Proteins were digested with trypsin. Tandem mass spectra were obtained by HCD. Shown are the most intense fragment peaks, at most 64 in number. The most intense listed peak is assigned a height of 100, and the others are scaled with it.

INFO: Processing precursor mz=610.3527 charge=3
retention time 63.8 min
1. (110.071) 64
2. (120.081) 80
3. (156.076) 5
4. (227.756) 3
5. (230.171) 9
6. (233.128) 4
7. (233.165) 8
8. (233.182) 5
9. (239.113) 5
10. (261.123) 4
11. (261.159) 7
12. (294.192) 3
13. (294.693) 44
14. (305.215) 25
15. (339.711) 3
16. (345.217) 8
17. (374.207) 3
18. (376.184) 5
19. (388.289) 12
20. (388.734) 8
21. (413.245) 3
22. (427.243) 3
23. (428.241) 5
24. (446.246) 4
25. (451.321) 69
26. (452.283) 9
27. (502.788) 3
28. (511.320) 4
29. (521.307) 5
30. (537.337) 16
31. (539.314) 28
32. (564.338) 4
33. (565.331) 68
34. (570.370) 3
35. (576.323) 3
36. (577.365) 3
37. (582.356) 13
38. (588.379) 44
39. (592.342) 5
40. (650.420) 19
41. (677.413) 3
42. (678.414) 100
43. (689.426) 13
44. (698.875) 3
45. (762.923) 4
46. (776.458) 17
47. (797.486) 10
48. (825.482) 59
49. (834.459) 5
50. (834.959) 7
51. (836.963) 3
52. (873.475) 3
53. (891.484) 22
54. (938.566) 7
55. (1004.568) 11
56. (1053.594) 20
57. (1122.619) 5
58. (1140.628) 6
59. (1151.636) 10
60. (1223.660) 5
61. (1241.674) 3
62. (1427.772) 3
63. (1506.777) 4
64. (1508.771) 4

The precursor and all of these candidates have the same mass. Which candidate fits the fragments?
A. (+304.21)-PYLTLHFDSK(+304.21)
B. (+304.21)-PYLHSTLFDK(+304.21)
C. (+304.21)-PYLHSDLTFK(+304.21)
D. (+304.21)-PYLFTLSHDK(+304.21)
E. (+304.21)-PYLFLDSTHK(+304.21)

E, namely (+304.21)-PYLFLDSTHK(+304.21). Matched b and y ions by option: 6 for A, 6 for B, 6 for C, 9 for D and 20 for E.

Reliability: 0.99
Peak assignments: immonium H 110.071, immonium F 120.081, int(LF-CO) 233.165, int(TH) 239.113, int(LF) 261.159, y_2²⁺ 294.693, cleaved tag 305.215, y_3²⁺ 345.217, int(FLD) 376.184, y_4²⁺ 388.734, y_5²⁺ 446.246, y_1 451.321, y_6²⁺ 502.788, a_2 537.337, b_2 565.331, y_2-H2O 570.370, y_7²⁺ 576.323, y_2 588.379, a_3 650.420, b_3 678.414, y_3 689.426, y_4 776.458, a_4 797.486, b_4 825.482, y_5-H2O 873.475, y_5 891.484, b_5 938.566, y_6 1004.568, b_6 1053.594, b_7-H2O 1122.619, b_7 1140.628, y_7 1151.636, b_8-H2O 1223.660, b_8 1241.674